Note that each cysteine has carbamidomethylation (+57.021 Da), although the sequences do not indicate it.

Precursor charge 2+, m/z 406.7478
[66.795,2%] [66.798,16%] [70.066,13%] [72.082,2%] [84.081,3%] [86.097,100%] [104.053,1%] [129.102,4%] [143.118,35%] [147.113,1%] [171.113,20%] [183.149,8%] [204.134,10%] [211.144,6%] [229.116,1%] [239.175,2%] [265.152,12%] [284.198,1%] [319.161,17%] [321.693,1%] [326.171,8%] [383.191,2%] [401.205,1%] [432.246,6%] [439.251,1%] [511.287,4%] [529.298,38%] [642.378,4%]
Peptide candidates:
#1 GLLPLDGK 0.99
Modified residues: none
Share of listed intensity explained: 92%
Bond coverage: 6 of 7
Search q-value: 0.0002
Neutral mass: 811.481 Da
Order not fixed by the main ion series: G1-L2
Annotated peaks: 70.07 [P immonium] | 84.08 [K-NH3 immonium] | 86.10 [L/I immonium] | 129.10 [y1-H2O] | 143.12 [a2] | 147.11 [y1] | 171.11 [b2] | 183.15 [internal-LP-CO] | 204.13 [y2] | 211.14 [internal-LP] | 229.12 [internal-LD] | 265.15 [y5^2+] | 284.20 [b3] | 319.16 [y3] | 321.69 [y6^2+] | 326.17 [internal-PLD] | 383.19 [internal-PLDG] | 432.25 [y4] | 511.29 [y5-H2O] | 529.30 [y5] | 642.38 [y6]

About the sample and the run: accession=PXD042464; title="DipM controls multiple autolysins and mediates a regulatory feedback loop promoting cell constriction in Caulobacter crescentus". Species: Caulobacter vibrioides. Sample conditions: strain: NA1000 derivative; material: cells; extract: anti-FLAG co-immunoprecipitation after formaldehyde crosslinking. Cleaved with trypsin. Acquisition: HCD on Q Exactive Plus.